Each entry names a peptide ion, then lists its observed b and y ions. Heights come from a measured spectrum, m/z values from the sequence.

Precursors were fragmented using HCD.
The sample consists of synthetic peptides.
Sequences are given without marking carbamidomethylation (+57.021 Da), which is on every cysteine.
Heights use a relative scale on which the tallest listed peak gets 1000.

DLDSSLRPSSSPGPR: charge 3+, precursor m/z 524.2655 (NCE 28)
671.839=1000 <y13²⁺>, 614.326=300 <y12²⁺>
229.118=100 <b2>, 570.810=100 <y11²⁺>
527.294=50 <y10²⁺>, 344.145=30 <b3>
784.395=30 <y8>, 426.246=20 <y4>
470.752=20 <y9²⁺>

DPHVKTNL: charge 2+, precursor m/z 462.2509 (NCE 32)
356.211=1000 <y6²⁺>, 404.737=690 <y7²⁺>
574.356=370 <y5>, 711.415=270 <y6>
475.287=230 <y4>, 339.682=160 <b6²⁺>
350.146=140 <b3>, 132.102=120 <y1>
678.357=90 <b6>, 347.193=80 <y3>
246.145=60 <y2>, 449.214=60 <b4>
213.087=40 <b2>, 396.704=40 <b7²⁺>
577.309=10 <b5>, 792.400=10 <b7>

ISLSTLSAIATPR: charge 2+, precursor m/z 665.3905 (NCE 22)
201.123=1000 <b2>, 715.410=564 <y7>
373.219=306 <y3>, 828.494=258 <y8>
1016.573=258 <y10>, 444.257=210 <y4>
557.341=210 <y5>, 628.378=210 <y6>
272.172=194 <y2>, 929.541=194 <y9>
615.371=97 <b6>, 401.239=81 <b4>
957.562=81 <b10>, 502.287=65 <b5>
1058.609=65 <b11>, 773.440=48 <b8>
886.524=48 <b9>, 1216.690=48 <y12>
314.207=32 <b3>, 702.403=32 <b7>

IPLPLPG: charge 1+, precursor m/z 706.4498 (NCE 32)
173.092=1000 <y2>, 211.144=540 <b2>
421.281=450 <b4>, 383.229=370 <y4>
534.365=350 <b5>, 324.228=270 <b3>
593.366=100 <y6>, 496.313=70 <y5>
286.176=30 <y3>

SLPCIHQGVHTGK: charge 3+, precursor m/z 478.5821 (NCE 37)
305.182=1000 <y3>, 863.448=820 <y8>
617.311=680 <y11²⁺>, 598.331=650 <y6>
201.123=620 <b2>, 442.241=620 <y4>
204.134=590 <y2>, 568.785=530 <y10²⁺>
432.228=520 <y8²⁺>, 726.389=370 <y7>
147.113=330 <y1>, 976.532=330 <y9>
221.624=100 <y4²⁺>, 488.770=90 <y9²⁺>
541.309=70 <y5>, 1136.563=70 <y10>
458.207=50 <b4>

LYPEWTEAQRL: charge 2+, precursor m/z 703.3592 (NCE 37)
903.468=1000 <y7>, 1129.564=750 <y9>
717.389=600 <y6>, 1032.511=490 <y8>
616.341=250 <y5>, 487.299=240 <y4>
790.377=130 <b6>, 565.285=100 <y9²⁺>
277.155=70 <b2>, 919.420=60 <b7>
416.262=50 <y3>, 288.203=40 <y2>
374.207=30 <b3>, 503.250=30 <b4>
132.102=20 <y1>, 452.238=10 <y7²⁺>

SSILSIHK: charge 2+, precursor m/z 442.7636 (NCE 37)
284.172=1000 <y2>, 597.372=660 <y5>
484.288=500 <y4>, 175.071=280 <b2>
397.256=150 <y3>, 710.456=140 <y6>
147.113=130 <y1>, 288.155=70 <b3>
797.488=30 <y7>, 401.239=20 <b4>
299.190=10 <y5²⁺>

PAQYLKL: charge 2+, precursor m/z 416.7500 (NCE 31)
297.156=1000 <b3>, 460.219=610 <b4>
260.197=520 <y2>, 169.097=340 <b2>
132.102=280 <y1>, 735.440=280 <y6>
373.281=120 <y3>, 536.344=120 <y4>
573.303=100 <b5>, 664.403=100 <y5>

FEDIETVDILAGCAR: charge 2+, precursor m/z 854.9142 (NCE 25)
875.440=1000 <y8>, 1075.556=770 <y10>
1204.599=740 <y11>, 392.145=620 <b3>
647.329=520 <y6>, 534.245=470 <y5>
463.208=430 <y4>, 974.509=400 <y9>
760.413=230 <y7>, 277.118=210 <b2>
1432.710=210 <y13>, 505.229=170 <b4>
634.272=160 <b5>, 949.415=110 <b8>
735.320=100 <b6>, 1317.683=100 <y12>
834.388=80 <b7>, 1062.499=80 <b9>
406.187=60 <y3>, 246.156=50 <y2>
175.119=30 <y1>, 1175.583=30 <b10>
1246.620=10 <b11>

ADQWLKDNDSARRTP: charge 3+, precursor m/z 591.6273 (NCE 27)
636.836=1000 <y11²⁺>, 580.294=879 <y10²⁺>
729.876=818 <y12²⁺>, 344.198=636 <y6²⁺>
458.733=424 <y8²⁺>, 315.130=333 <b3>
516.247=273 <y9²⁺>, 187.071=151 <b2>
793.905=151 <y13²⁺>, 501.209=121 <b4>
1086.485=91 <b9>, 614.293=61 <b5>
857.415=61 <b7>

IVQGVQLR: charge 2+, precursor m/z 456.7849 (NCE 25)
700.410=1000 <y6>, 572.352=550 <y5>
213.160=390 <b2>, 350.709=240 <y6²⁺>
400.243=130 <y7²⁺>, 341.218=100 <b3>
416.262=90 <y3>, 799.478=90 <y7>
288.203=70 <y2>, 515.330=50 <y4>
398.240=20 <b4>

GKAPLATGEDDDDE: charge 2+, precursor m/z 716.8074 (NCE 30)
263.087=1000 <y2>, 148.060=950 <y1>
538.335=870 <b6>, 467.298=860 <b5>
186.124=630 <b2>, 639.382=600 <b7>
257.161=480 <b3>, 1170.527=420 <b12>
1285.554=410 <b13>, 895.280=400 <y8>
825.446=280 <b9>, 966.317=280 <y9>
794.232=250 <y7>, 1176.454=230 <y11>
940.473=210 <b10>, 1055.500=190 <b11>
608.168=170 <y5>, 643.281=140 <b13²⁺>
378.114=130 <y3>, 1247.491=130 <y12>
696.404=110 <b8>, 354.214=70 <b4>
493.141=70 <y4>, 737.211=50 <y6>

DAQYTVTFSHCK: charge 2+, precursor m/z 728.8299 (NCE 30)
979.467=1000 <y8>, 779.357=970 <b7>
315.130=770 <b3>, 1142.530=750 <y9>
878.419=620 <y7>, 187.071=440 <b2>
678.309=330 <b6>, 307.143=310 <y2>
531.234=300 <y4>, 444.202=270 <y3>
478.193=220 <b4>, 571.769=130 <y9²⁺>
635.798=120 <y10²⁺>, 579.241=110 <b5>
147.113=90 <y1>, 671.316=90 <y11²⁺>
439.713=30 <y7²⁺>, 490.237=30 <y8²⁺>
1270.589=30 <y10>, 390.179=20 <y6²⁺>

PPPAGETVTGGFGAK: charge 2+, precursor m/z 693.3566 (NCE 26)
644.830=1000 <y14²⁺>, 596.304=250 <y13²⁺>
1191.600=179 <y13>, 195.113=71 <b2>
1023.511=36 <y11>